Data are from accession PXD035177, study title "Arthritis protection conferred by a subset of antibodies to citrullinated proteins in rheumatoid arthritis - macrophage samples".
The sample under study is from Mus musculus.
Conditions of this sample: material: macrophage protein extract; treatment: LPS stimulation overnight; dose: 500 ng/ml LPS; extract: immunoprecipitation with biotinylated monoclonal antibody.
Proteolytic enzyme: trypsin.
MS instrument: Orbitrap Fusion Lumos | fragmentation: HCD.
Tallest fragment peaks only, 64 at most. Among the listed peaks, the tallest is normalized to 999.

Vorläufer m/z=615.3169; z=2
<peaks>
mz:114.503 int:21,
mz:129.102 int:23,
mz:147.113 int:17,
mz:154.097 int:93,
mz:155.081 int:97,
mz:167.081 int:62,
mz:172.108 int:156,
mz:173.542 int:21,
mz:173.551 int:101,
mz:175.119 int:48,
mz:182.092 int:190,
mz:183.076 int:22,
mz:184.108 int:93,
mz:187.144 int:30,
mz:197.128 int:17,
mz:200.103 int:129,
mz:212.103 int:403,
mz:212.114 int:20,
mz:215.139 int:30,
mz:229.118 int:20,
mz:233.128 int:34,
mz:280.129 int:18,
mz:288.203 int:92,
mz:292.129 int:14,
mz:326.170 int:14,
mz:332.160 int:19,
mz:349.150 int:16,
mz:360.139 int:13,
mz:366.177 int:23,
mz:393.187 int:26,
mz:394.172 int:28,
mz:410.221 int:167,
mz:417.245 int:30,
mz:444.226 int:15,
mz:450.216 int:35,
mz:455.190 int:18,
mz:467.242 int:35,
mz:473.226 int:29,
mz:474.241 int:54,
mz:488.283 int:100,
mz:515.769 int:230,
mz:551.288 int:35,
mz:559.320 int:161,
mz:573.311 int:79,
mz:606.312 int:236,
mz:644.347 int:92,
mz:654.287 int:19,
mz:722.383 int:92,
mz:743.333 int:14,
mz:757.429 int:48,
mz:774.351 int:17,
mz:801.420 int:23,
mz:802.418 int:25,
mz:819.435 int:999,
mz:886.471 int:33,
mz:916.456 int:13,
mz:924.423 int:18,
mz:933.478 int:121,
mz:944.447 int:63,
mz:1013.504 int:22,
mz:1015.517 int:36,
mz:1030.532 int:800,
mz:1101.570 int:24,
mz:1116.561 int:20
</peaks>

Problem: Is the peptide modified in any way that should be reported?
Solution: No reportable modification.

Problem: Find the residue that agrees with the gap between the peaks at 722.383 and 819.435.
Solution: The gap comes to 97.052. The residue that fits is proline (P), residue mass 97.053.

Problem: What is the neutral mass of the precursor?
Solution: Mass (neutral) 1228.619 Da, computed as (m/z − 1.00728) × 2.

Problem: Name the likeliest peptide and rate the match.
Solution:
* QAPNPYAAEIR, probability 99%

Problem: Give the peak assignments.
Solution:
172.108: a2
175.119: y1
182.092: b2-H2O
183.076: b2-NH3
184.108: internal-PN-CO
200.103: b2
212.103: internal-PN
280.129: b3-NH3
288.203: y2
332.160: internal-PYA
393.187: b4-H2O
394.172: b4-NH3
410.221: y7++
417.245: y3
467.242: y8++
488.283: y4
515.769: y9++
551.288: y10++
559.320: y5
606.312: parent-H2O++
654.287: b6-NH3
722.383: y6
801.420: y7-H2O
819.435: y7
916.456: y8-NH3
924.423: b9-H2O
933.478: y8
1013.504: y9-NH3
1030.532: y9
1101.570: y10

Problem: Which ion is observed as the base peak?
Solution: Assignment for m/z 819.435: y7, i.e. the last 7 residues (PYAAEIR), charge 1+.

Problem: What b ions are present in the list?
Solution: b2.

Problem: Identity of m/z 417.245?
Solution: The m/z 417.245 peak is y3, meaning the last 3 residues (EIR), charge 1+.